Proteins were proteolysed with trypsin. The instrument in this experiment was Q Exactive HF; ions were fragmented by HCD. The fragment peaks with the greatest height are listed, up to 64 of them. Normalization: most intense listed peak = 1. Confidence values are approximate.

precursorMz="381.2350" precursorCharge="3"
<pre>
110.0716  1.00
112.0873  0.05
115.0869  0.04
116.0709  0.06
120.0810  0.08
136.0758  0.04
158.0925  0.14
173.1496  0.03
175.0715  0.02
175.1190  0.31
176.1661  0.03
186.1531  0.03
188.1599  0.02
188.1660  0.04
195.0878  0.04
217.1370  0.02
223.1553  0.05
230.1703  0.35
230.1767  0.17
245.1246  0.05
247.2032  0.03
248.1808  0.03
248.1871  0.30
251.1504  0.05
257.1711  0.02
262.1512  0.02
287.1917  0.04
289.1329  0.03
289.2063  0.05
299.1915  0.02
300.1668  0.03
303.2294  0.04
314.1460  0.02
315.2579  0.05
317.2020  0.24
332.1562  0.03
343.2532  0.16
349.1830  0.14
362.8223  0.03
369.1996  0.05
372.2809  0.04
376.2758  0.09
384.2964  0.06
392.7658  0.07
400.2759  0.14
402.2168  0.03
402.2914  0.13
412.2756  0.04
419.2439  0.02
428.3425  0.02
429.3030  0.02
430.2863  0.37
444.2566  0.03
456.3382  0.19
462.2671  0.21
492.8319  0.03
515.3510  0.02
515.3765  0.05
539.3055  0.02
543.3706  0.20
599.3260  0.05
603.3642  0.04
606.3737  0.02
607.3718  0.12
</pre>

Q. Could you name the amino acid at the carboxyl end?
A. Arginine (R).

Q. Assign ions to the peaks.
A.
y1 +R 175.1190
y2 +S 262.1512
y3 +S 349.1830
y4 +L 462.2671
y5 +H 599.3260
y5 2+ 300.1668
b1 +[TMT6plex]-S 317.2020
b2 +L 430.2863
b3 +L 543.3706
y1-NH3 158.0925
y2-NH3 245.1246
y3-NH3 332.1562
y4-H2O 444.2566
b2-H2O 412.2756
a1 289.2063
a2 402.2914
a3 515.3765
int(SS) 175.0715
int(LH-CO) 223.1553
int(LH) 251.1504
imm. H 110.0716
imm. R-NH3 112.0873
intact tag 230.1703

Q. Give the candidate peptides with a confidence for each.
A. [TMT6plex]-SLLHLSSR
Estimated probability: 99%
Competing matches: none

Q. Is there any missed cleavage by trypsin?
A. None.

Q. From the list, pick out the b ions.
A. b1, b2 and b3.